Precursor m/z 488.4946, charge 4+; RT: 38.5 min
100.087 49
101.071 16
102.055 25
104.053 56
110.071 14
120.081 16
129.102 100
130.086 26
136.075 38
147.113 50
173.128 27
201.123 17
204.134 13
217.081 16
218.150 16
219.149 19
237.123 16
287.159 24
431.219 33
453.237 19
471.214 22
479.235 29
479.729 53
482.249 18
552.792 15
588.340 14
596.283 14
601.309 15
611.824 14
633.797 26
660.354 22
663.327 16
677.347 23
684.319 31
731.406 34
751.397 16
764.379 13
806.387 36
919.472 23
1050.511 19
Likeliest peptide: MEKNEPTQNKYDAALAK (prob. 90%)
Modified residues: none | Molecular formula: C83H135N23O29S | Calculated monoisotopic mass: 1949.9517 Da | Bonds covered: 6 of 16 | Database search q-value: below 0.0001 | From protein: Deoxyribose-phosphate aldolase (deoC, A0A6N2WX37) | Neutral mass: 1949.949 Da
Annotated peaks:
- immonium Q, 101.071
- immonium E, 102.055
- immonium M, 104.053
- y1-H2O+, 129.102
- y1-NH3+, 130.086
- immonium Y, 136.075
- y1+, 147.113
- y2-NH3+, 201.123
- y2+, 218.150
- y10-NH3++, 552.792
- y6+, 588.340
- y11++, 611.824
- y12++, 660.354
- y7+, 751.397

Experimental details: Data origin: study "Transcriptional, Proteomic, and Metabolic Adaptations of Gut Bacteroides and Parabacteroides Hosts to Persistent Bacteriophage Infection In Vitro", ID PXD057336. Protease used: trypsin. Note that the data were acquired on Orbitrap Exploris 480 with HCD fragmentation.